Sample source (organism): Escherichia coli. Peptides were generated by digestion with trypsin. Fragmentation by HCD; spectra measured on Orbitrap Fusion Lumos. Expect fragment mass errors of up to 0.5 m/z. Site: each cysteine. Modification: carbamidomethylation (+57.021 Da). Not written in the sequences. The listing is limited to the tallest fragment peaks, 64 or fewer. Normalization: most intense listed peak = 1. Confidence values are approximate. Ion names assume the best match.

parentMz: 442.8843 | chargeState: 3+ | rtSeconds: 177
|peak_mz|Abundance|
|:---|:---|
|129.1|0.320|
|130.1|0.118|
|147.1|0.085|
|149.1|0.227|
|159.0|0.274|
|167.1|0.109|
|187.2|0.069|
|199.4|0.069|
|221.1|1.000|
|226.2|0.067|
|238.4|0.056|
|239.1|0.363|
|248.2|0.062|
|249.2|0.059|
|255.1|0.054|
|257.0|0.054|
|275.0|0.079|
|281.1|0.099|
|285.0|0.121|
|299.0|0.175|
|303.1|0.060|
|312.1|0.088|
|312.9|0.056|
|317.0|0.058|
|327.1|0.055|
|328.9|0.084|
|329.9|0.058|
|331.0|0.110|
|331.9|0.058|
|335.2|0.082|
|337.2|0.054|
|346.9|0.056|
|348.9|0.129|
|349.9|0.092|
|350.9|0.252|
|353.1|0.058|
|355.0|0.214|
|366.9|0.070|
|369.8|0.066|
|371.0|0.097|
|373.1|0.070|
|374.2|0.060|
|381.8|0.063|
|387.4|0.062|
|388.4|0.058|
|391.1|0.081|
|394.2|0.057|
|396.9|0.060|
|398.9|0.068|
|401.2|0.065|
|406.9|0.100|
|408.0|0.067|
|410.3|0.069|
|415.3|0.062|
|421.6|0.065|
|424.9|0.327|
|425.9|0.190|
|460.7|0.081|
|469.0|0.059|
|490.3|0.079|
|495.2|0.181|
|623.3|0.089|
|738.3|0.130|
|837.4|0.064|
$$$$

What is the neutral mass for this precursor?
1325.631 Da, calculated as (m/z − 1.00728) × 3.

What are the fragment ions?
y1+ +K = 147.1 | y3+ +ST = 335.2 | y4+ +C = 495.2 | y5+ +K = 623.3 | y5++ = 312.1 | y6+ +D = 738.3 | y6++ = 369.8 | y7+ +V = 837.4 | b3+ +M(ox)KD = 391.1 | b4+ +V = 490.3 | y1-H2O+ = 129.1 | b3-H2O+ = 373.1

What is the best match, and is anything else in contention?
{"M(ox)KDVVDKCSTK": "very high, 99%"}